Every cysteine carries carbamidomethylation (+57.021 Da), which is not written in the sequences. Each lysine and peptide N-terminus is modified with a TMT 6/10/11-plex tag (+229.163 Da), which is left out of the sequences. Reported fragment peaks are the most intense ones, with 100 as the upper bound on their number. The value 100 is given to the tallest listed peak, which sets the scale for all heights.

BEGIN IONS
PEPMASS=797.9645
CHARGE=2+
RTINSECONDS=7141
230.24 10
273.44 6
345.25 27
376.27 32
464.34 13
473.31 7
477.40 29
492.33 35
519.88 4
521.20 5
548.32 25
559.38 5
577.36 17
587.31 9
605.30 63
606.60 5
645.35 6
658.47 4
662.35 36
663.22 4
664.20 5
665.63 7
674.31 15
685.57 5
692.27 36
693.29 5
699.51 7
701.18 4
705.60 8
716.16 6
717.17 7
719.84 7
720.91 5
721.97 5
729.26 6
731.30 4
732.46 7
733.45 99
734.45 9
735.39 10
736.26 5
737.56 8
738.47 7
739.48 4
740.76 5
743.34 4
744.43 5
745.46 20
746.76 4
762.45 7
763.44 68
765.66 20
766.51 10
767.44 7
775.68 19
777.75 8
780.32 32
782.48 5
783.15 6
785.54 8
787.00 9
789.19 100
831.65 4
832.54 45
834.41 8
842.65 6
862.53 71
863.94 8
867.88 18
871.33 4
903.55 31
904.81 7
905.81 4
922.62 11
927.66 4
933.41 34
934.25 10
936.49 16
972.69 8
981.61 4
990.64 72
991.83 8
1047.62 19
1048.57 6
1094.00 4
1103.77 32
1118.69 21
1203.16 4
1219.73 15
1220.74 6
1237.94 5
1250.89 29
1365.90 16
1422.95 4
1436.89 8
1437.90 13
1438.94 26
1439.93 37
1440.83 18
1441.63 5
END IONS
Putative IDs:
- DFLSAVANATK, probability 99%
Theoretical neutral mass: 1593.9132 Da
Error: +0.8 ppm
Bonds covered: 10 of 10
Species: Paratrimastix pyriformis
Precursor neutral mass: 1593.914 Da
Peaks accounted for:
ion	m/z
p-H2O^2	789.19
y5	733.45
y8	990.64
b6	862.53
b5	763.44
b3	605.30
y6	832.54
b4	692.27
y4	662.35
b2	492.33
b7	933.41
y9	1103.77
y1	376.27
y7	903.55
y10	1250.89
y2	477.40
b1	345.25
y3	548.32
b9	1118.69
b5-H2O	745.46
b8	1047.62
a3	577.36
b10	1219.73
b4-H2O	674.31
a2	464.34
b7 M+1	934.25
y5 M+1	734.45
b3-H2O	587.31
y8-H2O	972.69
y8 M+1	991.83
y4-NH3	645.35
b8 M+1	1048.57
b10 M+1	1220.74
b4 M+1	693.29
y4 M+1	663.22

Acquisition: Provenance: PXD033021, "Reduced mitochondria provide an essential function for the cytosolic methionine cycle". The material is from Paratrimastix pyriformis. Sample details: material: cells; tmt channels: differential centrifugation subcellular fractions (LOPIT). The digestion used trypsin. Acquisition: CID on Orbitrap Fusion. MS2 resolution: low (0.5 m/z tolerance).